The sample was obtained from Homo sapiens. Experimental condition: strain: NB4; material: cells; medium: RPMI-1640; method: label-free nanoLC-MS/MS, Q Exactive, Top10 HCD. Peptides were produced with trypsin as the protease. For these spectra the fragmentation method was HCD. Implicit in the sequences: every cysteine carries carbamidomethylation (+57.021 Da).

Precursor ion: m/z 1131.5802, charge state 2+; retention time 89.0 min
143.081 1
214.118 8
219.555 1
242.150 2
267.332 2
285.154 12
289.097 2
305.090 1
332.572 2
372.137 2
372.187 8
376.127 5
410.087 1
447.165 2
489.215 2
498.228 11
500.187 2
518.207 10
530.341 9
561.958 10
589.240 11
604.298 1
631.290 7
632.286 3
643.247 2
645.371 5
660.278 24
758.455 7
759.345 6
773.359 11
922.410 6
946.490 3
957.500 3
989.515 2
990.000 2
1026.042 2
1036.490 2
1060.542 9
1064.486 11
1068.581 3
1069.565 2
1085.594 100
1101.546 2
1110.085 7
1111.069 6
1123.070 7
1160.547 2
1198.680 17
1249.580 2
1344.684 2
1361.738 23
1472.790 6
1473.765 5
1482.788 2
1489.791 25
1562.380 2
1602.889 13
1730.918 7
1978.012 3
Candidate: (+43.01)-VAASCGAIQYIPTELDQVRK
P(correct): 0.99
Modifications: carbamylation on the N-terminus
Formula: C97H160N28O32S
Calculated mass: 2261.1474 Da
Error: -0.7 ppm
Protein's organism: Homo sapiens
Marked peaks: 143.081 b1, 214.118 b2, 242.150 internal-IQ, 285.154 b3, 289.097 internal-CGA, 305.090 internal-SCG, 372.187 b4, 376.127 internal-ASCG, 530.341 y4, 589.240 b6, 632.286 a7, 645.371 y5, 660.278 b7, 758.455 y6, 773.359 b8, 989.515 y17++, 1036.490 a10, 1060.542 y19++, 1064.486 b10, 1068.581 y9-NH3, 1085.594 y9, 1123.070 precursor-NH3++, 1160.547 b11-NH3, 1198.680 y10, 1361.738 y11, 1472.790 y12-NH3, 1489.791 y12, 1602.889 y13, 1730.918 y15, 1978.012 y17